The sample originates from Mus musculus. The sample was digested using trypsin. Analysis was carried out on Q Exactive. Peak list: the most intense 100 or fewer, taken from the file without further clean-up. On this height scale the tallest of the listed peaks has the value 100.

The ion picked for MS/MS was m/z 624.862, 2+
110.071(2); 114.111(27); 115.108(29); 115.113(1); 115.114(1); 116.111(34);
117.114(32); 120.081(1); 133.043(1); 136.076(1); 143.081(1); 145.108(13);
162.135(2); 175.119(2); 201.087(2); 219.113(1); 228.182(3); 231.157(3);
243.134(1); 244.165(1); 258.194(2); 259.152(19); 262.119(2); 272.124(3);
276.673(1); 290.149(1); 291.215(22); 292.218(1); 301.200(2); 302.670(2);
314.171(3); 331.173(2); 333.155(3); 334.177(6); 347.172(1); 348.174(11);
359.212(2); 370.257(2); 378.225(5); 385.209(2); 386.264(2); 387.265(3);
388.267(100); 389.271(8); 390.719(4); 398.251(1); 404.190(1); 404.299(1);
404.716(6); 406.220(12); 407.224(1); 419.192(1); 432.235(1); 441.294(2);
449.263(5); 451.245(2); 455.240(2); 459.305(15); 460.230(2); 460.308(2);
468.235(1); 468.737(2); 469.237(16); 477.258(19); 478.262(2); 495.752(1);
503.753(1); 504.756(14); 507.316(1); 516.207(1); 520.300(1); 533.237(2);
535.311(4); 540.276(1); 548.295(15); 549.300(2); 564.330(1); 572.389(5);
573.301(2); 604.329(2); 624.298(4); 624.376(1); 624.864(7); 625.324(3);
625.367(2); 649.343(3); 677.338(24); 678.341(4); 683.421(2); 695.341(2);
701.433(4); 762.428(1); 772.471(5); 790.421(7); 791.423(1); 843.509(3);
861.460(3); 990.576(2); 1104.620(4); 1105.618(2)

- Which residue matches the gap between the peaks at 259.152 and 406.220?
  The gap amounts to 147.068; the matching residue is phenylalanine (F) at residue mass 147.068.

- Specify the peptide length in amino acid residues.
  Residues: 9.

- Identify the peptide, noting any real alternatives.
  1. [+144.1021]-NFAAELAPK[+144.1021], 0.99

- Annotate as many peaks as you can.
  m/z 114.111: reporter ion
m/z 115.108: reporter ion
m/z 115.113: reporter ion
m/z 115.114: reporter ion
m/z 116.111: reporter ion
m/z 117.114: reporter ion
m/z 120.081: immonium F
m/z 143.081: internal AA
m/z 145.108: intact tag
m/z 201.087: internal AE
m/z 219.113: internal FA
m/z 231.157: a1
m/z 243.134: internal EL
m/z 259.152: b1
m/z 272.124: internal AAE
m/z 290.149: internal FAA
m/z 291.215: y1
m/z 292.218: y1+i
m/z 314.171: internal AEL
m/z 370.257: y2-H2O
m/z 378.225: a2
m/z 385.209: internal AAEL
m/z 388.267: y2
m/z 389.271: y2+i
m/z 406.220: b2
m/z 407.224: b2+i
m/z 419.192: internal FAAE
m/z 441.294: y3-H2O
m/z 449.263: a3
m/z 459.305: y3
m/z 460.230: b3-NH3
m/z 460.308: y3+i
m/z 477.258: b3
m/z 478.262: b3+i
m/z 520.300: a4
m/z 548.295: b4
m/z 549.300: b4+i
m/z 572.389: y4
m/z 624.864: precursor^2
m/z 625.367: precursor^2+i
m/z 649.343: a5
m/z 677.338: b5
m/z 678.341: b5+i
m/z 683.421: y5-H2O
m/z 701.433: y5
m/z 762.428: a6
m/z 772.471: y6
m/z 790.421: b6
m/z 791.423: b6+i
m/z 843.509: y7
m/z 861.460: b7
m/z 990.576: y8

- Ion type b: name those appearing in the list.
  b1, b2, b3, b4, b5, b6 and b7.

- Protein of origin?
  Dehydrogenase/reductase SDR family member 4 (Dhrs4, Q99LB2), residues 196 to 204.

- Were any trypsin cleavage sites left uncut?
  No.

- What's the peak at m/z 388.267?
  That's y2 at m/z 388.267, in other words the last 2 residues (PK), charge 1+.